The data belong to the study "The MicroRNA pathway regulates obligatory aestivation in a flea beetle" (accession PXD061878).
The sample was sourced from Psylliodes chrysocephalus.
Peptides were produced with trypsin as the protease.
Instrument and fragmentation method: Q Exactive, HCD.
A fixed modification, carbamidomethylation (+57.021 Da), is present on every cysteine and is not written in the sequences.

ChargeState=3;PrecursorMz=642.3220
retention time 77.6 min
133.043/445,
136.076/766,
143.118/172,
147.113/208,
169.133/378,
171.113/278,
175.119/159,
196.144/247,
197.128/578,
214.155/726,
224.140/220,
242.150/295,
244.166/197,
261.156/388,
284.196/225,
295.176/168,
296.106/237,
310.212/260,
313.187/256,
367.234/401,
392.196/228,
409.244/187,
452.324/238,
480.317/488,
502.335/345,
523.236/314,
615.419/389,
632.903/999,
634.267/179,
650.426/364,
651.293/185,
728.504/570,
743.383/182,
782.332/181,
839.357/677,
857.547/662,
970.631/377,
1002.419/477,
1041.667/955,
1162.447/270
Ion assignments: 147.113 [y1] | 261.156 [y2] | 392.196 [y3] | 523.236 [y4] | 651.293 [y5] | 782.332 [y6] | 839.357 [y7] | 1002.419 [y8] | 1162.447 [y9] | 171.113 [b2] | 284.196 [b3] | 480.317 [b5] | 650.426 [b7] | 634.267 [y5-NH3] | 143.118 [a2] | 452.324 [a5] | 310.212 [int. LPV] | 367.234 [int. GLPV] | 133.043 [imm(C(cam))] | 136.076 [imm(Y)]
Best candidate: IGLPVLGICYGMQMMNK (99%)
Molecular formula: C84H141N21O22S4; Calculated monoisotopic mass: 1923.9443 Da; Backbone bonds with an ion: 13 of 16; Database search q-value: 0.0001; Protein's organism: Psylliodes chrysocephalus; Neutral mass: 1923.944 Da; Order not fixed by the main ion series: I1-G2, P4-V5, L6-G7